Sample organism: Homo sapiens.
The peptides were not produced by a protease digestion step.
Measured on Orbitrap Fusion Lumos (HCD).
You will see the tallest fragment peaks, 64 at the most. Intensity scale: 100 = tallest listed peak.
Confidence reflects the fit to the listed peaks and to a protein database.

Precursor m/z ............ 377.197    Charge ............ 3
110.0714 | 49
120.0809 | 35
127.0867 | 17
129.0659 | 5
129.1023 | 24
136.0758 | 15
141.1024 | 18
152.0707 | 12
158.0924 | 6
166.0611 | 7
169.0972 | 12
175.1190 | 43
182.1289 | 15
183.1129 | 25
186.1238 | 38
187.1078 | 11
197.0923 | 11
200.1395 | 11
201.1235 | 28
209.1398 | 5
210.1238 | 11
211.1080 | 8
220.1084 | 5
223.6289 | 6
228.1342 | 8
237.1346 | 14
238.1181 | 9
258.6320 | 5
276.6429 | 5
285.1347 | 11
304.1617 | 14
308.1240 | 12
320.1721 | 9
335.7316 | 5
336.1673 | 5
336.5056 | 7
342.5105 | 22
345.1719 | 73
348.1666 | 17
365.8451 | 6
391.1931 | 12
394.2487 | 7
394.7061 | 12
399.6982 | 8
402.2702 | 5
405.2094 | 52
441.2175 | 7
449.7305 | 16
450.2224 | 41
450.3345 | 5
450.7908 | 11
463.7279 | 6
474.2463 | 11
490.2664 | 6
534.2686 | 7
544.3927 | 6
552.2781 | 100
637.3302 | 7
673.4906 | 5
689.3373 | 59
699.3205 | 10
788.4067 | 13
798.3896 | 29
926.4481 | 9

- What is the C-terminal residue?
  R (arginine).

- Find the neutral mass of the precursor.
  1128.569 Da; that is (m/z − 1.00728) times 3.

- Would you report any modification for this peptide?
  None.

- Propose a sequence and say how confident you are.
  NVQVHFTER
Probability: 0.99

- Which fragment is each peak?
  y1 175.1190, y2 304.1617, y3 405.2094, y4 552.2781, y4^2+ 276.6429, y5 689.3373, y5^2+ 345.1719, y6 788.4067, y6^2+ 394.7061, y1-17 158.0924, y4-18 534.2686, y5-18^2+ 336.1673, y7-18^2+ 449.7305, y7-17^2+ 450.2224, b2-17 197.0923, a2 186.1238, internal VQ-28 200.1395, internal VH-28 209.1398, internal VQ 228.1342, internal VH 237.1346, internal HF 285.1347, imm H 110.0714, imm F 120.0809

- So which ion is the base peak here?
  The ion observed at m/z 552.2781 is y4. It represents the last 4 residues (FTER), charge 1+.